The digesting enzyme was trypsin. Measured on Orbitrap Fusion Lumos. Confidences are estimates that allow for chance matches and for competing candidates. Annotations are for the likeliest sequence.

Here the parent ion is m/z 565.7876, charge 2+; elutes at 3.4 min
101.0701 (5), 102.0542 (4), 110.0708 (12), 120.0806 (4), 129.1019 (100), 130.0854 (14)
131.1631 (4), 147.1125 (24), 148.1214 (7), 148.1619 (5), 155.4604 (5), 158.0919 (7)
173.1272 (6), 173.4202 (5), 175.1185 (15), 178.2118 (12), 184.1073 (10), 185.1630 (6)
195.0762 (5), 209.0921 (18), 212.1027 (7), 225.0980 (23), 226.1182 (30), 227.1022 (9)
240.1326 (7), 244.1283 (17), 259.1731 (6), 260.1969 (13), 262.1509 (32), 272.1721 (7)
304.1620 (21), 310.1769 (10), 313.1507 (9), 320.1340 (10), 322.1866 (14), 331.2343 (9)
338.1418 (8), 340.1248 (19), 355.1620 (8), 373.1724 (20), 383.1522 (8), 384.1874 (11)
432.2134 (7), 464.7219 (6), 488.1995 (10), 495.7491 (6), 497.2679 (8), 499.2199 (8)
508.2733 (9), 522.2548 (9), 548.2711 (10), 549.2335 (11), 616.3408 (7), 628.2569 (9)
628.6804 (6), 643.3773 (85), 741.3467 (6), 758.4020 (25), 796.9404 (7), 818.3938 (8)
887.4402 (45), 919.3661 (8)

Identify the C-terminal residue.
Lysine, symbol K.

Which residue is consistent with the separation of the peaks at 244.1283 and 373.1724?
For a gap of 129.0441, the match is glutamate (E), with residue mass 129.0426.

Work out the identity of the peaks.
y1 +K = 147.1125; y2 +L = 260.1969; y3 +A = 331.2343; y6 +PNT = 643.3773; y6++ = 322.1866; y7 +D = 758.4020; y8 +E = 887.4402; y9++ +K = 508.2733; b2 +DK = 244.1283; b3 +E = 373.1724; b4 +D = 488.1995; y1-H2O = 129.1019; y1-NH3 = 130.0854; b2-H2O = 226.1182; b2-NH3 = 227.1022; b3-H2O = 355.1620; int PNT = 313.1507; int PNTA = 384.1874; int PNTAL = 497.2679; E immonium = 102.0542

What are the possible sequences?
DKEDPNTALK
Reliability: 0.99

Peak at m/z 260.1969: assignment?
The ion at m/z 260.1969 is y2, corresponding to the last 2 residues (LK), charge 1+.

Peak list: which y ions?
y1, y2, y3, y6, y7, y8 and y9.

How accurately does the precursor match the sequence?
The calculated m/z is 565.7880, so the error is -0.8 ppm.